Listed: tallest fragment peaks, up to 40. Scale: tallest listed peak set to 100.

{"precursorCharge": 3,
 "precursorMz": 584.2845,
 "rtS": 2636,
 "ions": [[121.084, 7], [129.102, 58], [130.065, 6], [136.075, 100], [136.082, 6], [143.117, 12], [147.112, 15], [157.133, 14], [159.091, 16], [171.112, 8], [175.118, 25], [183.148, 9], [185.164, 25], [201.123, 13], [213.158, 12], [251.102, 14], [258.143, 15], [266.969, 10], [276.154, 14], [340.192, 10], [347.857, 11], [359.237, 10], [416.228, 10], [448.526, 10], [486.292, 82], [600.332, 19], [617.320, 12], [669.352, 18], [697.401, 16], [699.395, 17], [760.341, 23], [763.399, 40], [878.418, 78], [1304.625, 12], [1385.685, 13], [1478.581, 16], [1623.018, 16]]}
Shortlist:
1. YKYSSMIDYNPLEK: secure
Mods: none
Formula: C80H119N17O25S
Calculated monoisotopic mass: 1749.8284 Da
Bond coverage: 7 of 13
Neutral mass: 1749.832 Da
Order not fixed by the main ion series: Y1-M6, P11-L12
What each peak is: 147.112 -> y1 +K; 276.154 -> y2 +E; 486.292 -> y4 +PL; 600.332 -> y5 +N; 763.399 -> y6 +Y; 878.418 -> y7 +D; 760.341 -> b6; 129.102 -> y1-H2O; 258.143 -> y2-H2O; 251.102 -> internal YS; 136.075 -> immonium Y

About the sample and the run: This sample is of Homo sapiens origin. Proteolytic enzyme: trypsin. Tandem mass spectra were obtained by HCD.